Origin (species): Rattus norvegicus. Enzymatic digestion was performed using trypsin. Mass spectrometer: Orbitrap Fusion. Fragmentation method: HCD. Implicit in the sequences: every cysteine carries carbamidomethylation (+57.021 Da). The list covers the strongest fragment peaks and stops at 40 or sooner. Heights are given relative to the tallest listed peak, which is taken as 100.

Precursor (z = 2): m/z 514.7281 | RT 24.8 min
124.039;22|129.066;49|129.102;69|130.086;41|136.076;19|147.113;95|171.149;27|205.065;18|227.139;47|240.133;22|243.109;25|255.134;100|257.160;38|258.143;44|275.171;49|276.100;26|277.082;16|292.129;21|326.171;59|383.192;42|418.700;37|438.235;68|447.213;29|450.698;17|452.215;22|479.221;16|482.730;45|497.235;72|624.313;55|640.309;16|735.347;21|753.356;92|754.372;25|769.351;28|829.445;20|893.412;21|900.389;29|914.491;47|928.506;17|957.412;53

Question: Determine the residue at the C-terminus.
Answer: K = lysine.

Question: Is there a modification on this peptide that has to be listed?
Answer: Yes, it bears oxidation on M3.

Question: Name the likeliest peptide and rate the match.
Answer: AGM(+15.99)EWYQK [almost certain]

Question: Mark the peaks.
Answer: 147.113 -> y1; 275.171 -> y2; 438.235 -> y3; 624.313 -> y4; 753.356 -> y5; 900.389 -> y6; 450.698 -> y6^2; 957.412 -> y7; 129.066 -> b2; 276.100 -> b3; 129.102 -> y1-H2O; 130.086 -> y1-NH3; 257.160 -> y2-H2O; 258.143 -> y2-NH3; 735.347 -> y5-H2O; 418.700 -> y6-CH4SO^2; 893.412 -> y7-CH4SO; 482.730 -> p-CH4SO^2; 205.065 -> internal-GM(+15.99); 292.129 -> internal-YQ; 136.076 -> Y immonium

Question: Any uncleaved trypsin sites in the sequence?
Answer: None were missed.